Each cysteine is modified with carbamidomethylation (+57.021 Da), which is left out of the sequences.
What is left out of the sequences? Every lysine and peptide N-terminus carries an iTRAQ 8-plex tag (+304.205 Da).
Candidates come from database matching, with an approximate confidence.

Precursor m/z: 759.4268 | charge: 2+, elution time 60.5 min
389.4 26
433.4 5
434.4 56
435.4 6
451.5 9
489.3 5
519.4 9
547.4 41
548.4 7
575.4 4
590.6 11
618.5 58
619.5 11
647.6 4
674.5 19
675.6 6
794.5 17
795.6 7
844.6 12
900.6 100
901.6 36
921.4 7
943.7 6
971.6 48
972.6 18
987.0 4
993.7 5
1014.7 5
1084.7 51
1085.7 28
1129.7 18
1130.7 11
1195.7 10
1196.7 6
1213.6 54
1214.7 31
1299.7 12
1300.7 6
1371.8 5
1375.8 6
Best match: ELAPEVADTLR
Reliability: 0.99
Modified residues: only the fixed ones
Calculated mass: 1516.8404 Da
Precursor mass error: -0.9 ppm
Explained intensity: 75%
Bond coverage: 7 of 10
Measured neutral mass: 1516.839 Da
Peak identities: 389.4 y3; 434.4 b1; 435.4 b1 13C; 519.4 a2; 547.4 b2; 548.4 b2 13C; 575.4 y5; 590.6 a3; 618.5 b3; 619.5 b3 13C; 674.5 y6; 675.6 y6 13C; 844.6 b5; 900.6 y8; 901.6 y8 13C; 943.7 b6; 971.6 y9; 972.6 y9 13C; 1014.7 b7; 1084.7 y10; 1085.7 y10 13C; 1129.7 b8; 1130.7 b8 13C

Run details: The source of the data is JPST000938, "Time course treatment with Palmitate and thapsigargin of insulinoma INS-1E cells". The sample was sourced from Rattus rattus. Conditions of this sample: material: INS-1E insulinoma cells; strain: INS-1E. Proteolytic enzyme: trypsin. Fragmentation by CID; spectra measured on LTQ Orbitrap Velos. Low-resolution MS/MS; allow 0.5 m/z on fragment masses.